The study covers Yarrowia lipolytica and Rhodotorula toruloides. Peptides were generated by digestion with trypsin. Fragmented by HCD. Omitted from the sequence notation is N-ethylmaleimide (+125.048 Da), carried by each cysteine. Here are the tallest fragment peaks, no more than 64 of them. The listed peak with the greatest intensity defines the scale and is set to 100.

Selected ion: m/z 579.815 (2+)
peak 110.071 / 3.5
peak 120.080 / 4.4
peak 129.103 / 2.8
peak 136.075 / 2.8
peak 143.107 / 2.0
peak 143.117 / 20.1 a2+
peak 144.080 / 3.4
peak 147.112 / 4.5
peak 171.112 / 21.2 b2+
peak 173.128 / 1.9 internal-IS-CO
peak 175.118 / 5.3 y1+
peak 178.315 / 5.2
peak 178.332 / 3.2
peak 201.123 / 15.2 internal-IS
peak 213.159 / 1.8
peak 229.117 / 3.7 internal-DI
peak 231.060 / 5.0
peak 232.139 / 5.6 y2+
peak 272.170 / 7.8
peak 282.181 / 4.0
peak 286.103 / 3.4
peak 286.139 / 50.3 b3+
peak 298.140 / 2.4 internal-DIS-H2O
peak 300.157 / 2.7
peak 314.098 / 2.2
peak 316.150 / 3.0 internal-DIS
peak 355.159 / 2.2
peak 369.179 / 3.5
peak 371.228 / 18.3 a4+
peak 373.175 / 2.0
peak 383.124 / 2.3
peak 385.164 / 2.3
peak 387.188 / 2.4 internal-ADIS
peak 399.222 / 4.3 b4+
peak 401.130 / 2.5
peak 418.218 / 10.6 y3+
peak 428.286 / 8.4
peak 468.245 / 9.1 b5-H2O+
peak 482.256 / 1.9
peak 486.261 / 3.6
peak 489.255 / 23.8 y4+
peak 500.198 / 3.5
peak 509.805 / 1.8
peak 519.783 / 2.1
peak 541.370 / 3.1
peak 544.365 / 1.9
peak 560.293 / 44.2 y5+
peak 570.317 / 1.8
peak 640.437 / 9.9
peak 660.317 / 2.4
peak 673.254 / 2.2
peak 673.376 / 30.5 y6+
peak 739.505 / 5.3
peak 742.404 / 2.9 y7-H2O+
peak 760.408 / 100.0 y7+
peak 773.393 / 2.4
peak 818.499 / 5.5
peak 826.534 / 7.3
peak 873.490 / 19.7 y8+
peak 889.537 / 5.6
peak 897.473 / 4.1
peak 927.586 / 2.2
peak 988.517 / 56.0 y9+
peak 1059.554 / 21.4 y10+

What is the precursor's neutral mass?
The value is 1157.615 Da, the product of (m/z − 1.00728) and 2.

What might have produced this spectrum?
VADISLAAWGR - 99%

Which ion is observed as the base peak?
m/z 760.408 represents y7+, namely the last 7 residues (SLAAWGR), charge 1+.

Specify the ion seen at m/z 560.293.
The m/z 560.293 peak is y5+, meaning the last 5 residues (AAWGR), charge 1+.

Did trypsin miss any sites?
Zero missed sites.

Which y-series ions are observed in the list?
y1, y2, y3, y4, y5, y6, y7, y8, y9 and y10.